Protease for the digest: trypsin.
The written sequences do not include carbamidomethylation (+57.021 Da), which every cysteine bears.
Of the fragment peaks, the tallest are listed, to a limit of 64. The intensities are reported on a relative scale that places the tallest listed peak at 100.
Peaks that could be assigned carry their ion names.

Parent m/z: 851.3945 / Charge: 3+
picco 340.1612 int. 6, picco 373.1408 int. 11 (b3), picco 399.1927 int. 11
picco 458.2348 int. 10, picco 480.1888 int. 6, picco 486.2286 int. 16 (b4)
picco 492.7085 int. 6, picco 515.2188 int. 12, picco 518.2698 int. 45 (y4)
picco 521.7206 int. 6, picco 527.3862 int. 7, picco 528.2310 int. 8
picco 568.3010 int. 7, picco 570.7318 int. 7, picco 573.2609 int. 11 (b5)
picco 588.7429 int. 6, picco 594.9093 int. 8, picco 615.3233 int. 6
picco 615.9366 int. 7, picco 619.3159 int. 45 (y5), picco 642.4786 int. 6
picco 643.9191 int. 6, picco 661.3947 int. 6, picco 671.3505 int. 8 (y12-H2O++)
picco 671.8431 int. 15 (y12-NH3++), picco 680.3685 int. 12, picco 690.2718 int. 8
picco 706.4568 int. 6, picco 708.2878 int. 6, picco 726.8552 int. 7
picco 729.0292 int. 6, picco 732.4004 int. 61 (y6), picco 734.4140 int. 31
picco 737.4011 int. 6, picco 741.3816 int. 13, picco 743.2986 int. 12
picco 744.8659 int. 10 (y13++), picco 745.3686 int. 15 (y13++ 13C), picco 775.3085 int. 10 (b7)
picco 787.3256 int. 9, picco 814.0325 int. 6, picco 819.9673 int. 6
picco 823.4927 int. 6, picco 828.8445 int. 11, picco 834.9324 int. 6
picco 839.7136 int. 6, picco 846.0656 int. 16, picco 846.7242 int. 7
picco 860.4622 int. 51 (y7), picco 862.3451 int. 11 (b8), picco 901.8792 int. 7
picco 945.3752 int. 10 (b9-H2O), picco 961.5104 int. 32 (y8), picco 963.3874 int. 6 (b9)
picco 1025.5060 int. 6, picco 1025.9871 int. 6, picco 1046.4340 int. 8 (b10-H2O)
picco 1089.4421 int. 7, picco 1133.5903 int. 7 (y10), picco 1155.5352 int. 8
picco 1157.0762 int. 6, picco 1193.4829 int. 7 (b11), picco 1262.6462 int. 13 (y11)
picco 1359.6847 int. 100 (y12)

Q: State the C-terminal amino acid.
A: R, arginine.

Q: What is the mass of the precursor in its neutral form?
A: In daltons, 2551.162, from (m/z − 1.00728) × 3.

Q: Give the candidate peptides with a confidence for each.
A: DQELSSDSTTEPETATQLTSQQR, 0.99

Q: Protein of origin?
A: EF-hand calcium-binding domain-containing protein 5 (Efcab5, A0JP43), residues 264 to 286.